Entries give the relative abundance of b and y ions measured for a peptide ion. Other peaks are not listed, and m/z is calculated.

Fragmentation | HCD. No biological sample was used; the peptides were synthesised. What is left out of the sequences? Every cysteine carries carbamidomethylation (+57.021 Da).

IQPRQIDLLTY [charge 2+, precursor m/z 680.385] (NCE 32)
182.081 46 y1
242.150 42 b2
283.129 91 y2
396.213 2 y3
426.240 29 b7²⁺
482.782 19 b8²⁺
495.304 5 b4
539.324 2 b9²⁺
589.848 8 b10²⁺
623.362 5 b5
736.446 8 b6
851.473 100 b7
964.557 85 b8
1077.641 63 b9
1118.620 42 y9
1178.689 5 b10

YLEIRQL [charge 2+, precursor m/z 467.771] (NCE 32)
132.102 3 y1
260.160 1 y2
277.155 9 b2
406.197 1 b3
416.262 9 y3
529.346 37 y4
658.388 100 y5
675.382 1 b5
771.472 35 y6

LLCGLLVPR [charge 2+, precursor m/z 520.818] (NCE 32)
175.119 3 y1
227.175 20 b2
272.172 27 y2
371.240 19 y3
387.206 7 b3
407.734 18 y7²⁺
444.228 10 b4
464.276 3 y8²⁺
484.324 36 y4
557.312 3 b5
597.408 13 y5
654.430 57 y6
814.460 100 y7
927.544 7 y8

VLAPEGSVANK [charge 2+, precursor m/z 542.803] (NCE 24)
213.160 68 b2
261.156 1 y2
284.197 35 b3
332.193 2 y3
401.209 88 y8²⁺
436.727 65 y9²⁺
493.269 2 y10²⁺
575.315 6 y6
704.357 5 y7
801.410 100 y8
872.447 60 y9
985.531 4 y10

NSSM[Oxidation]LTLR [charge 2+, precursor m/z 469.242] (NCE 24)
175.119 18 y1
202.082 74 b2
288.203 18 y2
289.114 5 b3
325.189 13 y5²⁺
368.705 25 y6²⁺
389.251 53 y3
412.221 35 y7²⁺
436.150 5 b4
502.335 59 y4
549.234 2 b5
649.370 47 y5
736.402 100 y6
823.434 16 y7

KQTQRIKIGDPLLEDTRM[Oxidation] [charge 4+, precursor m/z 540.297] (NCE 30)
166.053 5 y1
322.154 3 y2
334.139 1 y5²⁺
390.231 7 b10³⁺
390.681 13 y6²⁺
422.582 25 b11³⁺
423.202 29 y3
460.277 34 b12³⁺
495.750 4 y8²⁺
497.972 11 b13³⁺
498.819 1 b8²⁺
527.330 5 b9²⁺
538.229 40 y4
579.328 1 b15³⁺
584.844 27 b10²⁺
633.370 32 b11²⁺
642.368 3 b5
665.044 1 b17³⁺
667.272 76 y5
689.912 100 b12²⁺
746.454 13 b13²⁺
755.452 4 b6
780.356 53 y6
893.440 2 y7
990.492 2 y8

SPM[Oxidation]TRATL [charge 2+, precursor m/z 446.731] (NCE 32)
132.102 11 y1
185.092 13 b2
233.150 6 y2
295.142 3 b5²⁺
330.660 2 b6²⁺
354.689 1 y6²⁺
381.184 4 b7²⁺
403.215 100 y7²⁺
460.288 8 y4
561.336 43 y5
589.276 3 b5
660.313 3 b6
708.371 50 y6
761.361 4 b7
805.424 5 y7

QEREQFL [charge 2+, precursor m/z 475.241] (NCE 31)
132.102 55 y1
258.108 5 b2
272.130 3 b4²⁺
279.170 34 y2
336.159 17 b5²⁺
409.693 19 b6²⁺
414.210 10 b3
543.252 58 b4
671.311 100 b5
692.373 18 y5
818.379 29 b6
821.415 13 y6

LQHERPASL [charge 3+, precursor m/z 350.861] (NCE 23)
132.102 18 y1
219.134 4 y2
242.150 11 b2
332.680 6 b5²⁺
379.209 4 b3
381.206 4 b6²⁺
405.217 2 y7²⁺
416.725 36 b7²⁺
460.241 100 b8²⁺
469.246 3 y8²⁺
508.251 1 b4
664.353 4 b5
672.367 2 y6
832.442 2 b7

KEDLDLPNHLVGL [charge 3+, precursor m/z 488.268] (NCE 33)
132.102 100 y1
187.090 2 b3²⁺
189.123 89 y2
258.145 9 b2
288.192 4 y3
373.172 15 b3
375.219 20 y7²⁺
486.256 14 b4
531.764 95 b9²⁺
538.335 4 y5
588.306 21 b10²⁺
601.283 93 b5
637.841 8 b11²⁺
652.378 5 y6
666.351 5 b12²⁺
714.367 22 b6
749.430 22 y7
925.463 33 b8
1062.521 7 b9

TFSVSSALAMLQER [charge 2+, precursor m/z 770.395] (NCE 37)
175.119 31 y1
249.123 50 b2
304.162 9 y2
336.155 19 b3
432.220 11 y3
545.304 11 y4
676.345 29 y5
747.382 50 y6
860.466 42 y7
931.503 24 y8
1018.535 43 y9
1105.567 100 y10
1204.635 15 y11
1291.667 49 y12

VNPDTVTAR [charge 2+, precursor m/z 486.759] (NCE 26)
175.119 1 y1
214.119 33 b2
347.204 8 y3
380.203 100 y7²⁺
437.225 8 y8²⁺
446.272 5 y4
547.320 15 y5
662.347 10 y6
759.400 99 y7
873.442 3 y8